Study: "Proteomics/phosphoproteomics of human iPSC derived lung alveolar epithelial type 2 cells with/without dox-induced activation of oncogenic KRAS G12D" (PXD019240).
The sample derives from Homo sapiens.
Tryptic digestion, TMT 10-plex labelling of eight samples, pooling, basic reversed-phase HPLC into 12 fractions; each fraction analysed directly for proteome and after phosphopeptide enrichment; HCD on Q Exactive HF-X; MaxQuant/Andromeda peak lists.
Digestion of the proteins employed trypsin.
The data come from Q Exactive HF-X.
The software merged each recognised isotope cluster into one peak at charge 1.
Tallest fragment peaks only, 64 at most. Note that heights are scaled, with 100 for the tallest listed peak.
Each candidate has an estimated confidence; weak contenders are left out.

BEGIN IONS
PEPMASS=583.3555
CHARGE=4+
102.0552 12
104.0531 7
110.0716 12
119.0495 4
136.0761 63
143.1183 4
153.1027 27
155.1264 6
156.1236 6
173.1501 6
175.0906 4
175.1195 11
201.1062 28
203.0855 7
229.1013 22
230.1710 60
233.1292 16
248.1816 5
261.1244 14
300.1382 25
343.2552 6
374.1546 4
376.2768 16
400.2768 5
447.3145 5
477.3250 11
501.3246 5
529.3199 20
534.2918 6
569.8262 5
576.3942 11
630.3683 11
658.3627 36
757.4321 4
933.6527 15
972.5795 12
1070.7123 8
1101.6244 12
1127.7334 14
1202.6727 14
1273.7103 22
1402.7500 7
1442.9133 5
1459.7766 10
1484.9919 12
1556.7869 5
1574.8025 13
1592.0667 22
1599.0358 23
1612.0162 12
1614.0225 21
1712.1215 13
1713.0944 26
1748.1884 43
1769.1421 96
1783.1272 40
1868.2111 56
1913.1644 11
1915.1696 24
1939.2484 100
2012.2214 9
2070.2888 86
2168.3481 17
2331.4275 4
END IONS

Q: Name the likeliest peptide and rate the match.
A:
1. YPMAVGLNK(tmt)GHK(tmt)VTK(tmt) [0.99]

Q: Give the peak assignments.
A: {"1939.2484": "y12+", "1769.1421": "y10+", "2070.2888": "y13+", "136.0761": "Imm-Y", "230.1710": "tag ion", "1868.2111": "y11+", "201.1062": "int. PM-CO", "300.1382": "int. PMA", "1599.0358": "y8+", "229.1013": "int. PM", "376.2768": "y1+", "233.1292": "a2+", "933.6527": "y4+", "261.1244": "b2+", "1127.7334": "y6+", "1712.1215": "y9+", "1484.9919": "y7+", "110.0716": "Imm-H", "576.3942": "y3+", "477.3250": "y2+", "1070.7123": "y5+", "104.0531": "Imm-M", "203.0855": "int. MA", "175.0906": "int. MA-CO", "374.1546": "b3-H2O+"}

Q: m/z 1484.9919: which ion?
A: The ion at m/z 1484.9919 is y7+, corresponding to the last 7 residues (KGHKVTK), charge 1+.